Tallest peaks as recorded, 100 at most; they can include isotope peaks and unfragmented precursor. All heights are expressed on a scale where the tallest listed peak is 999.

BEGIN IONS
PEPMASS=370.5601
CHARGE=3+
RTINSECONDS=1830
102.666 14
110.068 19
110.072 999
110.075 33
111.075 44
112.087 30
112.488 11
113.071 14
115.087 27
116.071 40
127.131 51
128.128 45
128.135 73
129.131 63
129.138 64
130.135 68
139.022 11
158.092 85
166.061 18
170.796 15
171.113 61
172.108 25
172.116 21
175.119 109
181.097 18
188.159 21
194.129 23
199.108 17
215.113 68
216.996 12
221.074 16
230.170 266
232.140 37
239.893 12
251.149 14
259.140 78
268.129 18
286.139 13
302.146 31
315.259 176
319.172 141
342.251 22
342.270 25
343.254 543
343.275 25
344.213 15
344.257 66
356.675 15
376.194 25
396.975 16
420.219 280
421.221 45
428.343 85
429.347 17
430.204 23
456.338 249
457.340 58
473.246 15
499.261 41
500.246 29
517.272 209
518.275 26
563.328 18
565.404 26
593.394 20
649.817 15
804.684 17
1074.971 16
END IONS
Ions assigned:
immonium H	110.07
immonium H iso1	111.08
immonium R-NH3	112.09
reporter	127.13
reporter	128.13
reporter	128.14
reporter	129.13
reporter	129.14
reporter	130.14
y1-NH3+	158.09
internal PT-CO	171.11
y1+	175.12
internal PT-H2O	181.10
internal PT	199.11
y2-NH3+	215.11
cleaved tag	230.17
y2+	232.14
internal IH	251.15
y5++	259.14
internal PTS-H2O	268.13
internal PTS	286.14
y3-NH3+	302.15
a1+	315.26
y3+	319.17
b1+	343.25
b1+ iso1	344.26
y4+	420.22
y4+ iso1	421.22
a2+	428.34
a2+ iso1	429.35
b2+	456.34
b2+ iso1	457.34
y5-H2O+	499.26
y5-NH3+	500.25
y5+	517.27
y5+ iso1	518.28
a3+	565.40
b3+	593.39
Sequence: (+229.16)-LIHPTSGR [near certain, 99%]
Modifications: a TMT 6/10/11-plex tag on the N-terminus
Elemental formula: C46[13C]4H85N14[15N]O13
Calculated mass: 1108.6556 Da
Mass error: +2.6 ppm
Matched intensity: 88%
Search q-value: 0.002
Precursor neutral mass: 1108.658 Da
Stretches of unproven order: none

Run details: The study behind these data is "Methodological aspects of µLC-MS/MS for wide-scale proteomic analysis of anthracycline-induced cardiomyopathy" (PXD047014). The sample was taken from Oryctolagus cuniculus. Conditions of this sample: strain: New Zealand White; material: left ventricular myocardium; tmt channels: daunorubicin-treated and saline control, 3 animals each. Protein digestion was performed with trypsin. Run on Q Exactive, fragmented with HCD.